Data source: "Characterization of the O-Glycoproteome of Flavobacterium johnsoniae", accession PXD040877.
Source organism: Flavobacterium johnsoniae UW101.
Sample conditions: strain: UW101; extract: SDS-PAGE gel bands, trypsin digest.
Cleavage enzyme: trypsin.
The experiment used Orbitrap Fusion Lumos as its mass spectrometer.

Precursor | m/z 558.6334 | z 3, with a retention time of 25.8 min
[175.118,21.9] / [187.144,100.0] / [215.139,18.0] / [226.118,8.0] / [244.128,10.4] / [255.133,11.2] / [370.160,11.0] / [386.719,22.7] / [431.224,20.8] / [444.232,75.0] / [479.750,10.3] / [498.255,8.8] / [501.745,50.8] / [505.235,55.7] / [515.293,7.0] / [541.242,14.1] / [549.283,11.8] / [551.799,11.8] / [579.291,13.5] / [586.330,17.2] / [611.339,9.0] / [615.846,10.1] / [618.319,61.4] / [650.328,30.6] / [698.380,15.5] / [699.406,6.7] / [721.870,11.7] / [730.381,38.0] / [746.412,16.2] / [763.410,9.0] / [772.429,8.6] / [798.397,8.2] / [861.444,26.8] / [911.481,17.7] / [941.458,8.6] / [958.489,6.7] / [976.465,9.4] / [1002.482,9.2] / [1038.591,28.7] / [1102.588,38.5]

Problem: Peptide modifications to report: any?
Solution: Yes, namely oxidation on M12.

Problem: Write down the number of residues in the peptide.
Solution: Length: 14 residues.

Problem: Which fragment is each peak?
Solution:
* 579.291 = y4
* 650.328 = y5 +A
* 763.410 = y6 +L
* 1102.588 = y9 +PEL
* 551.799 = y9++
* 615.846 = y10++ +K
* 730.381 = y12++ +ND
* 215.139 = b2 +TL
* 798.397 = b7
* 911.481 = b8 +L
* 515.293 = y4-CH4SO
* 586.330 = y5-CH4SO
* 1038.591 = y9-CH4SO
* 698.380 = y12-CH4SO++
* 721.870 = y12-NH3++
* 187.144 = a2

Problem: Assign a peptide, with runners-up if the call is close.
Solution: TLNDKPELLAEM[Oxidation]RK (confident, 99%)

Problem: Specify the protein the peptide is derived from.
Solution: Probable malate:quinone oxidoreductase (mqo, A5FGX2), residues 475 to 488.

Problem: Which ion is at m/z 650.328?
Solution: Ion y5 is the peak at m/z 650.328: the last 5 residues (AEMRK), charge 1+.